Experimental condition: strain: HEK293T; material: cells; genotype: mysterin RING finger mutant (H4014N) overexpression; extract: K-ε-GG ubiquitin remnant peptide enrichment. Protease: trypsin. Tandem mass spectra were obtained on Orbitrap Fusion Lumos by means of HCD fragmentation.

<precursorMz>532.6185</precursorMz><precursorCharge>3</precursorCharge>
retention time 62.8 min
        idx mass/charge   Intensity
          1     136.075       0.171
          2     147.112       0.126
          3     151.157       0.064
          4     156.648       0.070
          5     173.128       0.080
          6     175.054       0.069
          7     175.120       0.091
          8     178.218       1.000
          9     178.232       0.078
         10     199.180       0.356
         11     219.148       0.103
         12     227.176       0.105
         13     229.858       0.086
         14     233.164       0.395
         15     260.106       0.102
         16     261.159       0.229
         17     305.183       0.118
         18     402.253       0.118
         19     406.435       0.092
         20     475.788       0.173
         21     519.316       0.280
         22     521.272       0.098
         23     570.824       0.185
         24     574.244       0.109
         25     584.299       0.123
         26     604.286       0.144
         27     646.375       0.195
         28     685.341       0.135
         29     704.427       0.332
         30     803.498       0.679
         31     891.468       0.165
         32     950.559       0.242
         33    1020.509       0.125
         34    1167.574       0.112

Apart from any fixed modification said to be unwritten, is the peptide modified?
Yes. To report: a diglycine remnant of ubiquitin on K7.

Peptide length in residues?
Peptide length = 12 residues.

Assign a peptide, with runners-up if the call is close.
1) LLTTFEK(gg)QWTSK (0.95)

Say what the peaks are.
147.112 → y1
199.180 → a2
227.176 → b2
521.272 → y4
584.299 → y8++
685.341 → y10++
891.468 → y6
1020.509 → y7
1167.574 → y8

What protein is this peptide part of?
Terminal uridylyltransferase 4 (TUT4, Q5TAX3), residues 1214 to 1225.

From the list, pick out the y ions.
y1, y4, y6, y7, y8 and y10.

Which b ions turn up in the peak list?
b2.

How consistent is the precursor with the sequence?
We calculate m/z 532.6191, so the error is -1.1 ppm.